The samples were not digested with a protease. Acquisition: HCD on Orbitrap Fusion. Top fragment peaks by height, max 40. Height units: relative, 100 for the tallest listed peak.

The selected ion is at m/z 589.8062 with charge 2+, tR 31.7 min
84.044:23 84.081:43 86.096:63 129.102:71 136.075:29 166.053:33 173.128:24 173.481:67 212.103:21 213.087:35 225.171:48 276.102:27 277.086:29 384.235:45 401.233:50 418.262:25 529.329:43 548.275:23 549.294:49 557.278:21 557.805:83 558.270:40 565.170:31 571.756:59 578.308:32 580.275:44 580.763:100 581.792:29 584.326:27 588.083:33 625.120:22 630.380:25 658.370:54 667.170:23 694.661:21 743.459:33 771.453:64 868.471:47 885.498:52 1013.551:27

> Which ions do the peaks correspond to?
{"y1 +M[+15.9949]": 166.053, "b3 +RLM": 401.233, "b4 +K": 529.329, "b5 +E": 658.370, "b6 +L": 771.453, "b7 +N": 885.498, "b8 +Q": 1013.551, "y2-H2O": 276.102, "y2-NH3": 277.086, "b7-NH3": 868.471, "a6": 743.459, "p-CH4SO²⁺": 557.805, "Imm-E-H2O": 84.044, "Imm-K-NH3": 84.081, "Imm-L/I": 86.096}

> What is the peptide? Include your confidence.
RLMKELNQM[+15.9949] [99%]

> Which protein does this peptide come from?
Centriolin (CNTRL, Q7Z7A1), residues 2121 to 2129.

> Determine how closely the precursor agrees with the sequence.
Calculated m/z 589.8047 implies an error of +2.6 ppm.

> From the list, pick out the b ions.
b3, b4, b5, b6, b7 and b8.

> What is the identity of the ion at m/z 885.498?
The peak at m/z 885.498 is the ion b7, which here means the first 7 residues (RLMKELN), charge 1+.